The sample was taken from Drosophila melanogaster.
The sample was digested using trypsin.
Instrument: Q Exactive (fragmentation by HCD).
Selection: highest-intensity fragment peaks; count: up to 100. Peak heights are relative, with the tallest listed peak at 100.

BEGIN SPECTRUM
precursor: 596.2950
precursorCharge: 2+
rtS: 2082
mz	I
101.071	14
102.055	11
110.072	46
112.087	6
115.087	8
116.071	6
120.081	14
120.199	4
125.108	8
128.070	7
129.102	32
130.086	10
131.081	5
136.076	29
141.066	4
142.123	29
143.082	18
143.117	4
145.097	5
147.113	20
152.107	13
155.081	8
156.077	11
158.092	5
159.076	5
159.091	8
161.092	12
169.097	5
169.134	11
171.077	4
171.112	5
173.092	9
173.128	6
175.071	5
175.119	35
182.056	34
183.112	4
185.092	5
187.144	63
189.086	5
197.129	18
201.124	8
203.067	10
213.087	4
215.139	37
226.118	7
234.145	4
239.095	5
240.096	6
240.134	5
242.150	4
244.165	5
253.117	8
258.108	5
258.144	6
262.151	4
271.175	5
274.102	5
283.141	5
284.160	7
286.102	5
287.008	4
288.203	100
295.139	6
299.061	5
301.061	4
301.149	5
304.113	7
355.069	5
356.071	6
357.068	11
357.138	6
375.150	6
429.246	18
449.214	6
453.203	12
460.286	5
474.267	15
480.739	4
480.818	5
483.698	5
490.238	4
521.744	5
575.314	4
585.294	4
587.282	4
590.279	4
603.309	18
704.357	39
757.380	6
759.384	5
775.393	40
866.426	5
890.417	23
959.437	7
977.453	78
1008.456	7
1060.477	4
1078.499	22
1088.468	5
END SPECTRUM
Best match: LTSDATEADLR (confidence 0.99)
Elemental formula: C48H82N14O21
Monoisotopic mass: 1190.5779 Da
Explained intensity: 51%
Backbone bonds with an ion: 9 of 10
Protein: DNA-binding protein modulo (mod, P13469)
Position in protein: 427-437
Peptide ends: one end was not made by the enzyme
Interpreted peaks: {"y1": 175.119, "y2": 288.203, "y4": 474.267, "y5": 603.309, "y6": 704.357, "y7": 775.393, "y8": 890.417, "y9": 977.453, "y10": 1078.499, "b2": 215.139, "y1-NH3": 158.092, "y2-NH3": 271.175, "y5-H2O": 585.294, "y7-H2O": 757.380, "y9-H2O": 959.437, "b2-H2O": 197.129, "b3-H2O": 284.160, "a2": 187.144, "internal-AT-CO": 145.097, "internal-AT-H2O": 155.081, "internal-TS-CO": 161.092, "internal-TS-H2O": 171.077, "internal-AT": 173.092, "internal-SD-CO": 175.071, "internal-TS": 189.086, "internal-SD": 203.067, "internal-SDA": 274.102, "internal-TSD-H2O": 286.102, "internal-TSD": 304.113, "internal-TSDA": 375.150, "imm(E)": 102.055, "imm(R-NH3)": 112.087}